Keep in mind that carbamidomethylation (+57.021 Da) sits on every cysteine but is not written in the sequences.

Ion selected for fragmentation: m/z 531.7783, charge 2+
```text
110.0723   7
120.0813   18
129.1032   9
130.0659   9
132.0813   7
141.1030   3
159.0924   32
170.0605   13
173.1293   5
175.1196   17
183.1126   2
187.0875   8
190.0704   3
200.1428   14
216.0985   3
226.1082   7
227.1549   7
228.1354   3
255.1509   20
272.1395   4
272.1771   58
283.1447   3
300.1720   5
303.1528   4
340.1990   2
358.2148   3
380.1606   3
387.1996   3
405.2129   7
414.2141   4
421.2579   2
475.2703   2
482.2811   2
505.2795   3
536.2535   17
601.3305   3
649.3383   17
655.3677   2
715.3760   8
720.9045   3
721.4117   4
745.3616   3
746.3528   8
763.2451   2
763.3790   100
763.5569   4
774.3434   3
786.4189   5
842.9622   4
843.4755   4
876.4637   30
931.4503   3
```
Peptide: WINIMTER (confidence 99%)
Precursor error: +8.7 ppm; Backbone bonds with an ion: 6 of 7; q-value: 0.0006; Order not shown by the fragments: T6-E7
Assignments:
175.1196 → y1
405.2129 → y3
536.2535 → y4
649.3383 → y5
763.3790 → y6
876.4637 → y7
300.1720 → b2
414.2141 → b3
387.1996 → y3-H2O
745.3616 → y6-H2O
746.3528 → y6-NH3
272.1771 → a2
228.1354 → int IN
159.0924 → immonium W

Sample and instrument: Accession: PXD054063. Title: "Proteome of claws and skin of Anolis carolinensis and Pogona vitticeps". The study's record names Anolis carolinensis and Pogona vitticeps. Tissue lysed in urea/thiourea/CHAPSO/DTT at 70 °C, homogenized, reduced, alkylated, SP3 bead cleanup, trypsin/LysC digestion, SPE; nano-LC Ultimate 3000 with Orbitrap Exploris 480 and FAIMS. Sample details: material: back skin. The proteins had been digested by trypsin. Spectra were recorded on Orbitrap Exploris 480 using HCD fragmentation.